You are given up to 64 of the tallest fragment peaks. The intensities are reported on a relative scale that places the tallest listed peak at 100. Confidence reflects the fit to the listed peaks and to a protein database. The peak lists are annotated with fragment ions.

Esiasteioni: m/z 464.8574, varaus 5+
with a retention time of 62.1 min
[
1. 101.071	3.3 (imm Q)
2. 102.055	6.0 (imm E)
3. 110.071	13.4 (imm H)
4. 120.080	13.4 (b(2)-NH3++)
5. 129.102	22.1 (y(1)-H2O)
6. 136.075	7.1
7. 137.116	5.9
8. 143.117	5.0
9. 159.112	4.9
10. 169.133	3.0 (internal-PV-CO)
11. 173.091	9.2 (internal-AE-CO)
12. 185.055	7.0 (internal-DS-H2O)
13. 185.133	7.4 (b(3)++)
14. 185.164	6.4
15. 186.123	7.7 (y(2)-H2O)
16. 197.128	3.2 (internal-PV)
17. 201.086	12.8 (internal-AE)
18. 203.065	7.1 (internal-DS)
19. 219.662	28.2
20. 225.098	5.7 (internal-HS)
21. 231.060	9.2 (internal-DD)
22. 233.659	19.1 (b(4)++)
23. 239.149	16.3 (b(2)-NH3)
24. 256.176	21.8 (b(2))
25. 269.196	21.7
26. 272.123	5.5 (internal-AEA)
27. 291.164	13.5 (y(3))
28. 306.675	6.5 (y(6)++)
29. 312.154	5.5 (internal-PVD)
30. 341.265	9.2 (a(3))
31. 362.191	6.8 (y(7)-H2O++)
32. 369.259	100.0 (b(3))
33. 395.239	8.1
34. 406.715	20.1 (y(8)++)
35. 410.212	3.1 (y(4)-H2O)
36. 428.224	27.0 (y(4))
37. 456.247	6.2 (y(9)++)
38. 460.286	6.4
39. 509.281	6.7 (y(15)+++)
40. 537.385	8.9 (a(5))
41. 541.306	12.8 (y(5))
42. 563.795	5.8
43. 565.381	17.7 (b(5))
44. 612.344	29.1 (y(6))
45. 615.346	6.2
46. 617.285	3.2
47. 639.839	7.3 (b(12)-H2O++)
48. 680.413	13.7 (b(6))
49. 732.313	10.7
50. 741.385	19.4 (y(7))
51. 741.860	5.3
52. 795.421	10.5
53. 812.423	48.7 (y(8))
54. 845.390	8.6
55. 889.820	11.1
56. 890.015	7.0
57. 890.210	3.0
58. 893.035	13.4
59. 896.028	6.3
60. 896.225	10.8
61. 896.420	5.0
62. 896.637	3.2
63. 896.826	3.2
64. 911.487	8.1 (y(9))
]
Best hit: VRLPVDDSTGKQLVAEAIHSGK
How sure: 99%
Modified residues: none
Calculated monoisotopic mass: 2319.2547 Da
Precursor error: -1.7 ppm
Cleavages seen: 13 of 21
Neutral mass: 2319.251 Da
Residues the ladder does not order: V1-R2, S8-L13, S20-K22

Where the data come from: Origin (species): Homo sapiens. Recorded for this sample: extract: whole proteome; method: triplex SILAC (light/medium/heavy), basic reversed-phase fractionation, Q Exactive; silac mix: light lenalidomide 1 uM, medium lenalidomide 10 uM, heavy DMSO; fraction: 12. The protease here was trypsin. Fragmentation was carried out by HCD.